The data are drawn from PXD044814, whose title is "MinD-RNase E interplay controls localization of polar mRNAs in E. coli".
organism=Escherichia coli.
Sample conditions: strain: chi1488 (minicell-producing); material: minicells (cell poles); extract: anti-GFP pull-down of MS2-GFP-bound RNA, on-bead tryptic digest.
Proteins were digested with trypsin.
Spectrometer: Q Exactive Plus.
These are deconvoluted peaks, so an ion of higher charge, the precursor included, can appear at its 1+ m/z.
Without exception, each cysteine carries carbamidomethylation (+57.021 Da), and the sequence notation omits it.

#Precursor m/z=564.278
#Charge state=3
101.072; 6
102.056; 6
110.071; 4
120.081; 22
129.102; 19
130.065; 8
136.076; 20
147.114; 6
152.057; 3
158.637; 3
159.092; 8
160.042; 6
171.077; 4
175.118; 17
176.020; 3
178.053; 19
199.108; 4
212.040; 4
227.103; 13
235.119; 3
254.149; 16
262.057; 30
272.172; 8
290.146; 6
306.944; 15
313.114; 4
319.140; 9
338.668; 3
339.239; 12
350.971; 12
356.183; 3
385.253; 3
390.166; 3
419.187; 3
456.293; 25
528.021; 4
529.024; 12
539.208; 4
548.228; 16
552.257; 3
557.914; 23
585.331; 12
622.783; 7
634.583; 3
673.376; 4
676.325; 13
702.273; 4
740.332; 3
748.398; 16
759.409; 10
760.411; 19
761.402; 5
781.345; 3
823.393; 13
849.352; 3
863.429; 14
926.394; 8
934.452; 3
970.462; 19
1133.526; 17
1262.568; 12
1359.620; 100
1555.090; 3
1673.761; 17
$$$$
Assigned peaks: 175.118 y1 +R; 272.172 y2 +P; 385.253 y3 +L; 456.293 y4 +A; 585.331 y5 +E; 748.398 y6 +Y; 863.429 y7 +D; 934.452 y8 +A; 552.257 y9-NH3^2; 740.332 b6-NH3; 926.394 b8-NH3; 101.072 a1; 102.056 E immonium; 136.076 Y immonium; 159.092 W immonium
Assignment: QAEKNWADYEALPR
Estimated probability: 0.99
Modified residues: none
Calculated monoisotopic mass: 1689.8111 Da
Explained intensity: 22%
Species: Escherichia coli
Observed mass: 1689.812 Da
Order taken from the database: Q1-W6